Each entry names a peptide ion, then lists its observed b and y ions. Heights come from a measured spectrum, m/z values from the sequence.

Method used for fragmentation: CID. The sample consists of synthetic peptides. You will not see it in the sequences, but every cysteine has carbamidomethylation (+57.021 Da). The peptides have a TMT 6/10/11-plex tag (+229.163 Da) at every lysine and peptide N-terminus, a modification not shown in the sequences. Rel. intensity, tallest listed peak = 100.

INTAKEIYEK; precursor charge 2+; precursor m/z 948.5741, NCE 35
343.254	21	b(1)
376.276	74	y(1)
455.758	2	y(5)^2
457.297	19	b(2)
493.824	4	b(5)^2
505.318	42	y(2)
558.345	30	b(3)
614.887	19	b(7)^2
629.382	16	b(4)
634.387	13	y(6)^2
668.382	85	y(3)
669.905	14	y(7)^2
696.419	26	b(8)^2
720.429	39	y(8)^2
760.940	64	b(9)^2
777.451	66	y(9)^2
781.466	86	y(4)
910.508	58	y(5)
986.640	48	b(5)
1115.682	100	b(6)
1228.767	74	b(7)
1267.766	47	y(6)
1338.803	33	y(7)
1391.830	51	b(8)
1439.851	47	y(8)
1520.872	95	b(9)
1553.894	65	y(9)

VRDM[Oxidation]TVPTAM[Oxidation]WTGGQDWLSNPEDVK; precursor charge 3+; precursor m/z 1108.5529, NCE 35
376.276	14	y(1)
475.344	19	y(2)
590.371	10	y(3)
600.367	14	b(3)
682.349	14	b(10)^2
775.389	19	b(11)^2
808.910	5	y(12)^2
816.466	90	y(5)
825.913	5	b(12)^2
848.450	10	b(5)
854.423	10	b(13)^2
882.934	10	b(14)^2
887.944	14	y(14)^2
930.509	33	y(6)
946.963	14	b(15)^2
947.518	38	b(6)
980.984	14	y(15)^2
1004.477	76	b(16)^2
1017.541	52	y(7)
1044.571	100	b(7)
1054.501	71	y(16)^2
1090.020	86	y(17)^2
1097.517	14	b(17)^2
1130.625	24	y(8)
1154.059	33	b(18)^2
1189.070	52	y(19)^2
1197.575	14	b(19)^2
1238.604	5	y(20)^2
1254.596	48	b(20)^2
1316.705	57	y(9)
1362.646	5	y(22)^2
1363.691	14	b(10)
1425.157	38	b(23)^2
1431.732	14	y(10)
1474.691	24	b(24)^2
1498.210	5	y(24)^2
1616.812	5	y(12)
1673.833	10	y(13)
1774.881	10	y(14)

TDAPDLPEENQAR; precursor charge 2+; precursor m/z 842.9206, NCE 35
331.218	5	b(1)
374.215	3	y(3)
446.245	74	b(2)
488.258	10	y(4)
517.282	24	b(3)
614.335	1	b(4)
617.300	16	y(5)
729.362	100	b(5)
746.343	2	y(6)
939.498	4	b(7)
956.480	88	y(8)
1068.541	11	b(8)
1071.506	3	y(9)
1168.559	28	y(10)
1197.584	8	b(9)
1239.596	43	y(11)
1311.627	1	b(10)
1354.623	5	y(12)
1439.685	1	b(11)
1510.722	3	b(12)

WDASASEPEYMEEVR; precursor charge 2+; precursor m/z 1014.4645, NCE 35
403.230	5	y(3)
416.250	13	b(1)
531.276	71	b(2)
532.273	14	y(4)
602.314	19	b(3)
663.313	5	y(5)
689.346	23	b(4)
760.383	23	b(5)
826.376	34	y(6)
847.415	18	b(6)
955.419	3	y(7)
976.457	78	b(7)
1052.472	100	y(8)
1073.510	2	b(8)
1181.514	11	y(9)
1202.553	21	b(9)
1268.546	27	y(10)
1339.583	18	y(11)
1365.616	7	b(10)
1426.615	23	y(12)
1496.656	5	b(11)
1497.653	56	y(13)
1612.680	20	y(14)
1625.699	8	b(12)
1754.742	13	b(13)
1853.810	8	b(14)

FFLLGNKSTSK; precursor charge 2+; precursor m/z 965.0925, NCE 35
376.276	18	y(1)
377.239	32	b(1)
463.308	13	y(2)
504.826	3	y(5)^2
524.307	51	b(2)
561.848	5	y(6)^2
564.355	11	y(3)
590.359	16	y(7)^2
637.391	74	b(3)
639.902	9	b(7)^2
646.901	14	y(8)^2
651.387	26	y(4)
683.418	4	b(8)^2
703.443	14	y(9)^2
733.942	4	b(9)^2
750.475	50	b(4)
776.977	44	y(10)^2
807.497	14	b(5)
921.540	20	b(6)
1008.645	21	y(5)
1122.688	20	y(6)
1179.710	100	y(7)
1278.797	17	b(7)
1292.794	48	y(8)
1365.829	9	b(8)
1405.878	21	y(9)
1466.877	5	b(9)
1552.946	20	y(10)
1553.909	24	b(10)

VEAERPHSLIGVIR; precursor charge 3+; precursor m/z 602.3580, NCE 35
175.119	6	y(1)
288.203	1	y(2)
329.239	10	b(1)
379.250	2	y(7)^2
387.271	2	y(3)
407.735	41	b(5)^2
444.293	8	y(4)
447.780	4	y(8)^2
456.261	1	b(6)^2
458.281	24	b(2)
496.306	9	y(9)^2
524.790	8	b(7)^2
529.318	10	b(3)
557.377	13	y(5)
568.307	6	b(8)^2
574.357	28	y(10)^2
624.849	7	b(9)^2
638.878	3	y(11)^2
658.361	28	b(4)
670.461	13	y(6)
674.396	47	y(12)^2
681.391	19	b(10)^2
709.901	55	b(11)^2
738.918	37	y(13)^2
757.493	27	y(7)
759.435	100	b(12)^2
814.462	4	b(5)
815.978	66	b(13)^2
894.552	11	y(8)
991.605	39	y(9)

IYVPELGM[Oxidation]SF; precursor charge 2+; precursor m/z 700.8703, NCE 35
253.118	3	y(2)
343.254	2	b(1)
400.154	3	y(3)
457.175	8	y(4)
506.318	6	b(2)
570.259	27	y(5)
605.386	100	b(3)
796.355	72	y(7)
831.481	46	b(5)
895.423	5	y(8)
944.565	38	b(6)
1001.587	14	b(7)
1058.486	2	y(9)
1148.622	13	b(8)

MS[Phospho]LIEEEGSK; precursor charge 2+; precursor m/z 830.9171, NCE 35
361.211	25	b(1)
376.276	44	y(1)
463.308	19	y(2)
520.329	73	y(3)
528.209	14	b(2)
641.293	12	b(3)
649.372	54	y(4)
650.815	18	y(9)^2
754.377	79	b(4)
778.414	82	y(5)
883.420	36	b(5)
907.457	100	y(6)
1012.462	23	b(6)
1020.541	83	y(7)
1133.625	90	y(8)
1141.505	33	b(7)
1198.526	8	b(8)
1285.558	10	b(9)
1300.624	6	y(9)

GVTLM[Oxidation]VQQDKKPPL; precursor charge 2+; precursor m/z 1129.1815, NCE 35
600.392	5	b(4)
683.465	10	y(4)
846.496	2	b(6)
936.555	8	y(12)^2
966.581	100	b(11)^2
974.554	2	b(7)
1015.108	8	b(12)^2
1040.723	45	y(5)
1155.750	5	y(6)
1217.640	27	b(9)
1283.809	5	y(7)
1411.867	5	y(8)
1510.936	5	y(9)
1574.898	5	b(10)
1932.156	5	b(11)

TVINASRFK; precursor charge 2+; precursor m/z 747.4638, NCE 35
331.218	45	b(1)
376.276	71	y(1)
430.286	69	b(2)
476.282	4	y(6)^2
486.295	24	b(7)^2
523.344	49	y(2)
532.824	10	y(7)^2
543.370	49	b(3)
559.830	12	b(8)^2
582.359	12	y(8)^2
657.413	55	b(4)
679.445	14	y(3)
728.450	43	b(5)
766.477	22	y(4)
815.482	14	b(6)
837.514	35	y(5)
951.557	100	y(6)
971.584	37	b(7)
1064.641	88	y(7)
1118.652	37	b(8)
1163.710	57	y(8)

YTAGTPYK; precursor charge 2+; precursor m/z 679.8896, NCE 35
376.276	29	y(1)
393.234	35	b(1)
433.253	1	y(6)^2
494.281	27	b(2)
539.339	5	y(2)
565.318	31	b(3)
622.340	28	b(4)
636.392	100	y(3)
723.387	56	b(5)
737.440	14	y(4)
794.461	38	y(5)
820.440	1	b(6)
865.498	26	y(6)
966.546	41	y(7)
983.504	12	b(7)

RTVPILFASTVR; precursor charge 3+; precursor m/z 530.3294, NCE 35
175.119	11	y(1)
193.639	2	b(1)^2
244.163	9	b(2)^2
274.187	3	y(2)
293.697	7	b(3)^2
340.690	2	y(6)^2
342.224	36	b(4)^2
375.235	5	y(3)
398.766	66	b(5)^2
455.308	100	b(6)^2
462.267	40	y(4)
487.319	3	b(2)
502.300	3	y(9)^2
528.842	2	b(7)^2
533.304	33	y(5)
551.835	2	y(10)^2
564.361	22	b(8)^2
586.387	9	b(3)
607.877	16	b(9)^2
658.400	8	b(10)^2
680.373	86	y(6)
683.440	2	b(4)
707.935	7	b(11)^2
793.457	38	y(7)
796.524	28	b(5)
906.541	4	y(8)
909.608	18	b(6)
1003.594	8	y(9)
1056.677	1	b(7)
1102.662	3	y(10)

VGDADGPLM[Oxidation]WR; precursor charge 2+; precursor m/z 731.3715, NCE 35
329.239	3	b(1)
501.287	42	b(3)
687.351	100	b(5)
775.392	74	y(6)
954.509	3	b(8)
961.456	26	y(8)
1101.545	3	b(9)
1133.504	3	y(10)